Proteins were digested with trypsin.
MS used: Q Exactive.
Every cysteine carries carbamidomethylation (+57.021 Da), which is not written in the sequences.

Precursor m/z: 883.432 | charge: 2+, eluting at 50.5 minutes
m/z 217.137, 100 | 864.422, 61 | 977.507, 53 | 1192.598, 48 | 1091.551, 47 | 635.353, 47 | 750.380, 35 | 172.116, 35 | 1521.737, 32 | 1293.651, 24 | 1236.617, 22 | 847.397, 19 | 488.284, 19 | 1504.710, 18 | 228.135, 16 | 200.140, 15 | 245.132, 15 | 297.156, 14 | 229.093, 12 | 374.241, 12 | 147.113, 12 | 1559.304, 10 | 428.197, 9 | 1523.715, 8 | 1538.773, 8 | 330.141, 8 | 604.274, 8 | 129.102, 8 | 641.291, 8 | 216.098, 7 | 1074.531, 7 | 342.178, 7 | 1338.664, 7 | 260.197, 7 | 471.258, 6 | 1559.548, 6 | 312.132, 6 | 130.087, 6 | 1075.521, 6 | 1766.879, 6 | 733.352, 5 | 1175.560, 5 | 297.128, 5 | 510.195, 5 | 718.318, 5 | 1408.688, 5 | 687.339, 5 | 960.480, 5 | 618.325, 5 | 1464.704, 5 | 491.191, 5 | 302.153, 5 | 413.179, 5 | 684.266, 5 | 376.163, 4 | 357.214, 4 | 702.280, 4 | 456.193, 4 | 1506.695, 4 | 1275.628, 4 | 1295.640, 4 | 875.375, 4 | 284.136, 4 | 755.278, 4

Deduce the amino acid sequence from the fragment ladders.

Taking the precursor at m/z 883.432 with its charge of 2+, we get a neutral mass of 1764.849 Da.

For the y series, read from the C-terminus and start from water plus a proton (19.018):
y1 147.113: +128.095 = K
y2 260.197: +113.084 = L/I
y3 374.241: +114.044 = N
y4 488.284: +114.043 = N
y5 635.353: +147.069 = F
y6 750.380: +115.027 = D
y7 864.422: +114.042 = N
y8 977.507: +113.085 = L/I
y9 1091.551: +114.044 = N
y10 1192.598: +101.047 = T
y11 1293.651: +101.053 = T
y13 1464.704: +171.053 = tentatively G + N, order unknown
y14 1521.737: +57.033 = G
From: last y ion; to: whole peptide (MH+); difference: 244.12 = tentatively F + P, or L/I + M, order unknown

The b-ion series, read from the N-terminus, with a start of 1.007 (one proton):
b2 245.132: +244.125 = tentatively F + P, or L/I + M, order unknown
b3 302.153: +57.021 = G

Together the steps give [244.125 Da]G[171.053 Da]TTNLNDFNNLK, with each open stretch written as its mass. Each L may be isoleucine.

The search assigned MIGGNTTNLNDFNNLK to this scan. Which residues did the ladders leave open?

- MI: calculated 244.125, observed 244.125
- GN: calculated 171.064, observed 171.053
Calculated mass 1764.846 Da; observed 1764.849 Da.

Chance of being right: 99%
Fragment assignments: 129.102 y_1-H2O, 130.087 y_1-NH3, 147.113 y_1, 200.140 int. NL-CO, 216.098 int. NT, 217.137 a_2, 228.135 int. NL, 229.093 int. NN, 245.132 b_2, 260.197 y_2, 302.153 b_3, 330.141 int. GGNT, 342.178 int. NLN, 357.214 y_3-NH3, 374.241 y_3, 376.163 int. FNN, 456.193 b_5-NH3, 471.258 y_4-NH3, 488.284 y_4, 491.191 int. NDFN, 618.325 y_5-NH3, 635.353 y_5, 733.352 y_6-NH3, 750.380 y_6, 847.397 y_7-NH3, 864.422 y_7, 960.480 y_8-NH3, 977.507 y_8, 1074.531 y_9-NH3, 1091.551 y_9, 1192.598 y_10, 1275.628 y_11-H2O, 1293.651 y_11, 1464.704 y_13, 1504.710 y_14-NH3, 1521.737 y_14